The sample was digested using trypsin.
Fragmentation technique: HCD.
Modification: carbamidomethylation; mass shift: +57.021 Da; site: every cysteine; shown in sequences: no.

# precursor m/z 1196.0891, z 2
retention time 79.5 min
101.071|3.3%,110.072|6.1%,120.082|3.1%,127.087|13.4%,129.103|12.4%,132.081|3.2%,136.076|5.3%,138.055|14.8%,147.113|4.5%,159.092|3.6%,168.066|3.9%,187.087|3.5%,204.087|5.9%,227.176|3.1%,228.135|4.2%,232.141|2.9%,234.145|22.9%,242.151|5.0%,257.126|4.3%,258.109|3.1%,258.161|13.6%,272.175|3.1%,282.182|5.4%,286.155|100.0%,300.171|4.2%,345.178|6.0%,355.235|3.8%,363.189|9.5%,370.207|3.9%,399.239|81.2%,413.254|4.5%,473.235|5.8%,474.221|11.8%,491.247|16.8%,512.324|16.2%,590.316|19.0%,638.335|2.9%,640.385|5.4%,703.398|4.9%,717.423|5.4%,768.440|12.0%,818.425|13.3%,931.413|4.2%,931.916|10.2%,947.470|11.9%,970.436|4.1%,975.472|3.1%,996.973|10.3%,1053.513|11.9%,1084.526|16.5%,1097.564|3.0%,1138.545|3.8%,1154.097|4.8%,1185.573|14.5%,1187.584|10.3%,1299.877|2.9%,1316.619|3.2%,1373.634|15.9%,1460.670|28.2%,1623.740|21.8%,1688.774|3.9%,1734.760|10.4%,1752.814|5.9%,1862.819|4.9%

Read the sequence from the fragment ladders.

Precursor m/z 1196.0891 at 2+ works out to 2390.164 Da neutral mass.

In the y series, reading runs from the C-terminus and begins at water plus a proton (19.018):
y1 147.113: +128.095 = K
y2 234.145: +87.032 = S
y3 363.189: +129.044 = E
y4 491.247: +128.058 = Q
y5 590.316: +99.069 = V
y6 703.398: +113.082 = L/I
y7 818.425: +115.027 = D
y8 947.470: +129.045 = E
y9 1084.526: +137.056 = H
y10 1185.573: +101.047 = T
y11 1316.619: +131.046 = M
y12 1373.634: +57.015 = G
y13 1460.670: +87.036 = S
y14 1623.740: +163.070 = Y
Subtracting the last y ion from MH+: 767.43 = a gap, not read here

Stepping through the b ions from the N-terminus, beginning from a proton (1.007):
b2 286.155: +285.148 = a gap that fits E + R, or V + W (order open)
b3 399.239: +113.084 = L/I
b4 512.324: +113.085 = L/I
b5 640.385: +128.061 = Q
b6 768.440: +128.055 = Q
b ion 1688.774: +920.334 = a gap, not read here

These steps get as far as (285.148 Da)LLQQYSGMTHEDLVQESK, leaving the gaps open. Any L could be I.

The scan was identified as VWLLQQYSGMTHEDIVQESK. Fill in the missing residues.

The gap of 285.148 is VW, calculated 285.148.
The peptide's calculated mass is 2390.158 Da.

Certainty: firm
Labelled peaks: 147.113 -> y1; 234.145 -> y2; 363.189 -> y3; 491.247 -> y4; 590.316 -> y5; 703.398 -> y6; 818.425 -> y7; 947.470 -> y8; 1084.526 -> y9; 1185.573 -> y10; 1316.619 -> y11; 1373.634 -> y12; 1460.670 -> y13; 1623.740 -> y14; 996.973 -> y17^2; 1053.513 -> y18^2; 286.155 -> b2; 399.239 -> b3; 512.324 -> b4; 640.385 -> b5; 768.440 -> b6; 1688.774 -> b14; 129.103 -> y1-H2O; 345.178 -> y3-H2O; 473.235 -> y4-H2O; 474.221 -> y4-NH3; 1734.760 -> y15-NH3; 1862.819 -> y16-NH3; 931.916 -> y16-NH3^2; 258.161 -> a2; 1187.584 -> parent-NH3^2; 227.176 -> internal-LL; 228.135 -> internal-VQ; 242.151 -> internal-LQ; 257.126 -> internal-QQ; 258.109 -> internal-QE; 272.175 -> internal-WL-CO; 300.171 -> internal-WL; 355.235 -> internal-LLQ; 370.207 -> internal-LQQ; 413.254 -> internal-WLL; 101.071 -> immonium Q; 110.072 -> immonium H; 136.076 -> immonium Y; 159.092 -> immonium W